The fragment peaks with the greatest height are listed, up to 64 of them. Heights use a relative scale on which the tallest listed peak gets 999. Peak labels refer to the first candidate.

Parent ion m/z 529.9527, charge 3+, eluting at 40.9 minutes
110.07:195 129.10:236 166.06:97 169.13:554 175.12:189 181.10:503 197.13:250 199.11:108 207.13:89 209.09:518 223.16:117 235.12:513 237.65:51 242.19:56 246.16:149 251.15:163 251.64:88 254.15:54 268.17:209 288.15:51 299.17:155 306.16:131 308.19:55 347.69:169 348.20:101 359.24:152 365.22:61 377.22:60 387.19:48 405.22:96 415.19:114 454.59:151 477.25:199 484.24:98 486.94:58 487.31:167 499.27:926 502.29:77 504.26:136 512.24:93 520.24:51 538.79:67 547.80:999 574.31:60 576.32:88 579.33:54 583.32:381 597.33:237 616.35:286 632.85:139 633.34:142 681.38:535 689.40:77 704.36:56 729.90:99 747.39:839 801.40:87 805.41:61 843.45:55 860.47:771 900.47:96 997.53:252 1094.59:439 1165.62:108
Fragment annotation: y1 +R at 175.12, y2 +A at 246.16, y3 +L at 359.24, y4 +Q at 487.31, y5 +E at 616.35, y6 +M at 747.39, y7 +L at 860.47, y8 +H at 997.53, y8++ at 499.27, y9 +P at 1094.59, y9++ at 547.80, y10 +A at 1165.62, y10++ at 583.32, y11++ +V at 632.85, y12++ +P at 681.38, y12+++ at 454.59, y13++ +P at 729.90, y13+++ at 486.94, y7-NH3 at 843.45, y9-H2O++ at 538.79, y10-H2O++ at 574.31, b2-H2O at 209.09, b4-H2O at 405.22, a2 at 199.11, internal PV-CO at 169.13, internal PV at 197.13, internal PH-CO at 207.13, internal HL-CO at 223.16, internal PH at 235.12, internal HL at 251.15, internal PVA at 268.17, internal APH at 306.16, internal PPVA at 365.22, immonium H at 110.07
What it could be:
1. EPPVAPHLMEQLAR (99%)
Modified residues: none; Chemical formula: C70H114N20O20S; Precursor error: +7.8 ppm; Backbone bonds with an ion: 13 of 13; Protein: Kelch domain-containing protein 9 (KLHDC9, Q8NEP7); Residues: 231-244

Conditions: Source organism: Homo sapiens. How were the ions fragmented? By HCD.